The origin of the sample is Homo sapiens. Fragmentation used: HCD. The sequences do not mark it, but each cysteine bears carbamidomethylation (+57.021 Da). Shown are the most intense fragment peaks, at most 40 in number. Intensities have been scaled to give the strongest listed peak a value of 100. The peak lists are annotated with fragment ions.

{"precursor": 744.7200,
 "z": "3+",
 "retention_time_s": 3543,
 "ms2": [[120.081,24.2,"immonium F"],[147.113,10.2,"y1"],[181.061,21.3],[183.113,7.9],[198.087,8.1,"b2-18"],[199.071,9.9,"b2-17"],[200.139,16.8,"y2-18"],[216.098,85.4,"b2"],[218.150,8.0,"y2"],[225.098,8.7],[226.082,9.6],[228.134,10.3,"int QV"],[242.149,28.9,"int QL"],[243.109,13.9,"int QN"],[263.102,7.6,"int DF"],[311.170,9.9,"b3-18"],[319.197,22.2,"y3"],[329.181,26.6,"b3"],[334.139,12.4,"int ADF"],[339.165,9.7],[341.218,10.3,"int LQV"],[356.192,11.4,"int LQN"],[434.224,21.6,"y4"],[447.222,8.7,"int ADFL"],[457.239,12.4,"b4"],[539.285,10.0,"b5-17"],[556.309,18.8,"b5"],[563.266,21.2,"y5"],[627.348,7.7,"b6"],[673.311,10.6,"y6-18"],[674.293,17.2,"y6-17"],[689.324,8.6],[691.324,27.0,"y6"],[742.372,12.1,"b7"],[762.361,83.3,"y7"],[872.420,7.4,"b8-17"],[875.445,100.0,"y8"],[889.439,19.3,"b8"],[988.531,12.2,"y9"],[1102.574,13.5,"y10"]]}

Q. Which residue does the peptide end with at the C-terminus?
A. Lysine, K.

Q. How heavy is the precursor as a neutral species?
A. Subtract 1.00728 from the m/z and multiply the result by 3: 2231.138 Da.

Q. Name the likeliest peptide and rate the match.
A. SQLQVADFLQNILAQEDTAK - 99%

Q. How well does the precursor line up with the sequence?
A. By calculation the m/z is 744.7217, which means an error of -2.3 ppm.

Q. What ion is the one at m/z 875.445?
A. Peak at m/z 875.445, assigned y8: the last 8 residues (LAQEDTAK), charge 1+.

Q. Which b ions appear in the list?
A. b2, b3, b4, b5, b6, b7 and b8.

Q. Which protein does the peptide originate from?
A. Outer kinetochore KNL1 complex subunit ZWINT (ZWINT, O95229), residues 55 to 74.